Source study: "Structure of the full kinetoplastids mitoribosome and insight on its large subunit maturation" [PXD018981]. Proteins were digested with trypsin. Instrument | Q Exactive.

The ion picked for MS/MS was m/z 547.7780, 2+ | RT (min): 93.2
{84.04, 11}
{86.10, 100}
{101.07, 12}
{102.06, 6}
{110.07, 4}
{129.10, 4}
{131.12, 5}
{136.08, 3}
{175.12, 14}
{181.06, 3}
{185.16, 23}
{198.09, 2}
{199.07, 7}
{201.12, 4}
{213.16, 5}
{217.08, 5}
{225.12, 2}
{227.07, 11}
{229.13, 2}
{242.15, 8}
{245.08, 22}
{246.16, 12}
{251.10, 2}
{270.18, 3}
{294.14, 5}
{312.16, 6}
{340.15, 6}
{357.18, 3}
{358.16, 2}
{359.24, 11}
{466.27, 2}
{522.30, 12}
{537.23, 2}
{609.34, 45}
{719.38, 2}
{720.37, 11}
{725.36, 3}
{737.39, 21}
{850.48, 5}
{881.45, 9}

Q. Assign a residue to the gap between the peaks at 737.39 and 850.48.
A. Gap: 113.09 | Match: leucine or isoleucine (L/I) | Residue mass: 113.08

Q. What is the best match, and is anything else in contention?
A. EDLQSYLAR
ID confidence: firm, 99%

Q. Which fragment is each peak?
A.
immonium E-H2O 84.04
immonium L/I 86.10
immonium Q 101.07
a1+ 102.06
immonium Y 136.08
y1+ 175.12
a2+ 217.08
b2-H2O+ 227.07
y2-NH3+ 229.13
internal LQ 242.15
b2+ 245.08
y2+ 246.16
internal SY 251.10
b3-H2O+ 340.15
internal DLQ 357.18
b3+ 358.16
y3+ 359.24
y4+ 522.30
y5+ 609.34
y6-H2O+ 719.38
y6-NH3+ 720.37
y6+ 737.39
y7+ 850.48
Probably co-isolated: VIGVMQTFAK, charge 2, m/z 547.31; its peaks: b2+ 213.16, b3+ 270.18, y4+ 466.27, y6+ 725.36, y8+ 881.45